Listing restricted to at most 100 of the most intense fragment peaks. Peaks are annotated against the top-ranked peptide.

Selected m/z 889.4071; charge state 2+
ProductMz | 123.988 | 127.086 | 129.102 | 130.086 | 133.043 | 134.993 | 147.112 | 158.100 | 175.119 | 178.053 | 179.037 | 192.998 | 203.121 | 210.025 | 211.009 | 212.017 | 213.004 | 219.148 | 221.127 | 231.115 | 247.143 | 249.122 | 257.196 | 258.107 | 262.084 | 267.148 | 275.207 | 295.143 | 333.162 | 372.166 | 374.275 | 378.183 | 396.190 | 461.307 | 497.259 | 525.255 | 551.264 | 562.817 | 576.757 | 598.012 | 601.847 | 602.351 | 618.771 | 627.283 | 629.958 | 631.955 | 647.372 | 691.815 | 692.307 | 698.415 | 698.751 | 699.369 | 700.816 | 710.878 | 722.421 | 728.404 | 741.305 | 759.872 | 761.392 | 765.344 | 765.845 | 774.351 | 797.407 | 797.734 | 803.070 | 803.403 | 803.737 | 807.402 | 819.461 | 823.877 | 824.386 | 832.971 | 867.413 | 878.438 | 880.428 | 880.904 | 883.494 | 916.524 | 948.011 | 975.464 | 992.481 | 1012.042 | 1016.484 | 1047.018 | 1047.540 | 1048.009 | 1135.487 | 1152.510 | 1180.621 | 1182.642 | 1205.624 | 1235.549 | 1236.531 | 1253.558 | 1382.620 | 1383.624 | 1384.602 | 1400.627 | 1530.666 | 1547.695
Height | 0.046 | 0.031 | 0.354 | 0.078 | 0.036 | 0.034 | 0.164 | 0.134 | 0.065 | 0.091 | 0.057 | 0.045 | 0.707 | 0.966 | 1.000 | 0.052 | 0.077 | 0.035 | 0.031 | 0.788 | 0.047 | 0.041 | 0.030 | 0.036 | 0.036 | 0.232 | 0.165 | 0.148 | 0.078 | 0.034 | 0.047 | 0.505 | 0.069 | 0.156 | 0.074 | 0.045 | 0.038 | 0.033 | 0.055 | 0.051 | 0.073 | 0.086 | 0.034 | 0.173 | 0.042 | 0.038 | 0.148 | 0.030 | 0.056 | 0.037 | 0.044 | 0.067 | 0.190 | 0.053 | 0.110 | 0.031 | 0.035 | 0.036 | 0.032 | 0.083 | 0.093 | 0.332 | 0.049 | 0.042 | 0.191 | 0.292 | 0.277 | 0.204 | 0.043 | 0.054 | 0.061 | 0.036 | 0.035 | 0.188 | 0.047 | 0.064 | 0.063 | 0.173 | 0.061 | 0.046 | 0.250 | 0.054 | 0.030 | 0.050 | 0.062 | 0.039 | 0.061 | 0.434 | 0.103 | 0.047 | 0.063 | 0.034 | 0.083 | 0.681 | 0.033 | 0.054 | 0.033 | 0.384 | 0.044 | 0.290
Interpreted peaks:
147.112 y1
275.207 y2
374.275 y3
461.307 y4
647.372 y6
807.402 y7
878.438 y8
992.481 y9
1152.510 y10
576.757 y10 2+
1253.558 y11
627.283 y11 2+
1400.627 y12
700.816 y12 2+
1547.695 y13
774.351 y13 2+
231.115 b2
378.183 b3
525.255 b4
129.102 y1-H2O
130.086 y1-NH3
257.196 y2-H2O
1135.487 y10-NH3
1235.549 y11-H2O
1236.531 y11-NH3
618.771 y11-NH3 2+
1382.620 y12-H2O
691.815 y12-H2O 2+
692.307 y12-NH3 2+
1530.666 y13-NH3
765.344 y13-H2O 2+
765.845 y13-NH3 2+
203.121 a2
497.259 a4
219.148 internal-VF-CO
221.127 internal-FT-CO
247.143 internal-VF
249.122 internal-FT
262.084 internal-TC[Carbamidomethyl]
267.148 internal-FF-CO
295.143 internal-FF
396.190 internal-FFT
133.043 immonium C(cam)
1383.624 y12-H2O M+1
Proposed peptide: MVFFTC[Carbamidomethyl]NAC[Carbamidomethyl]GESVKK (0.99)
Mods: carbamidomethylation on C6 and carbamidomethylation on C9; Calculated monoisotopic mass: 1776.7997 Da; Error: -0.0 ppm; Bond coverage: 12 of 14; Source protein: Cell growth-regulating nucleolar protein (Lyar, Q08288); Protein positions: 1-15; Precursor neutral mass: 1776.800 Da; Order not shown by the fragments: M1-V2, G10-E11

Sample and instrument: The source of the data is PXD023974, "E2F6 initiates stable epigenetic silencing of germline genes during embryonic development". Sample organism: Mus musculus. Experimental condition: strain: E14TG2a embryonic stem cells; material: nuclear extract; genotype: 3xHA-E2F6 expressing; treatment: anti-HA immunoprecipitation. Instrument used: Q Exactive Plus.